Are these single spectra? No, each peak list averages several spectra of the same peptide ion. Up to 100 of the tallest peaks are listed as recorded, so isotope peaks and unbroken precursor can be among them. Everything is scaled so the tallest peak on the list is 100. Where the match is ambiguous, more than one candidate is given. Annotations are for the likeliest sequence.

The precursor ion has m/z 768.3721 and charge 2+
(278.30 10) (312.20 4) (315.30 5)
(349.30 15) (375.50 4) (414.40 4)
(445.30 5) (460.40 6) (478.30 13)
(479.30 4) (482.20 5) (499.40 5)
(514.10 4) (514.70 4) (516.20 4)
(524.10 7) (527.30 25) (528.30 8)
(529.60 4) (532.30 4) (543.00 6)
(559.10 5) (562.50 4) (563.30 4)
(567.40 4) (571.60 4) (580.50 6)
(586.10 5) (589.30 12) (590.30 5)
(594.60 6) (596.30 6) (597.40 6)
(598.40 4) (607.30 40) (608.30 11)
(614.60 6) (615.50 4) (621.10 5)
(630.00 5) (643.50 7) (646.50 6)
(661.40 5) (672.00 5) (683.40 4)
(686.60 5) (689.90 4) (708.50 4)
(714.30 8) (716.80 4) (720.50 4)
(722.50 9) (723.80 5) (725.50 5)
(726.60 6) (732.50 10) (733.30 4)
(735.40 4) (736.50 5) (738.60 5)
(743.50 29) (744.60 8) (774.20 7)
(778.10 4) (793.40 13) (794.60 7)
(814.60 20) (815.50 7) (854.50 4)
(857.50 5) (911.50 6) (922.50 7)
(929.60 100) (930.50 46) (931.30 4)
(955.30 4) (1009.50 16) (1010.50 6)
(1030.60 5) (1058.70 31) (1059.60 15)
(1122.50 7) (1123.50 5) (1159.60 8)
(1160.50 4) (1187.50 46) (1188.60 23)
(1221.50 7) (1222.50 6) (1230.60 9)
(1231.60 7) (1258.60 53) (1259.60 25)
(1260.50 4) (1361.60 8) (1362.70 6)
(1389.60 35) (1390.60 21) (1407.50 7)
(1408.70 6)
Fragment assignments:
- y2 +MK, 278.30
- y3 +A, 349.30
- y4 +E, 478.30
- y5 +E, 607.30
- y6 +D, 722.50
- y7 +A, 793.40
- y8 +E, 922.50
- y9 +S, 1009.50
- y10 +I, 1122.50
- b3 +ASR, 315.30
- b4 +V, 414.40
- b5 +I, 527.30
- b6 +S, 614.60
- b7 +E, 743.50
- b8 +A, 814.60
- b9 +D, 929.60
- b10 +E, 1058.70
- b11 +E, 1187.50
- b12 +A, 1258.60
- b13 +M, 1389.60
- y4-H2O, 460.40
- y5-H2O, 589.30
- b7-H2O, 725.50
- b9-H2O, 911.50
- a5, 499.40
- a12, 1230.60
- y4 M+1, 479.30
- b5 M+1, 528.30
- y5 M+1, 608.30
- b7 M+1, 744.60
- y7 M+1, 794.60
- b8 M+1, 815.50
- b9 M+1, 930.50
- y9 M+1, 1010.50
- b10 M+1, 1059.60
- y10 M+1, 1123.50
- b11 M+1, 1188.60
- b12 M+1, 1259.60
- b13 M+1, 1390.60
Possible sequences:
1. ASRVISEADEEAMK (0.99)
Molecular formula: C62H106N18O25S
Monoisotopic mass: 1534.7297 Da
Explained intensity: 70%
Bonds covered: 11 of 13
Organism: Schizosaccharomyces pombe

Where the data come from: The sample is from Schizosaccharomyces pombe. Precursor fragmentation: CID. The fragment scans are low resolution (about ±0.5 m/z).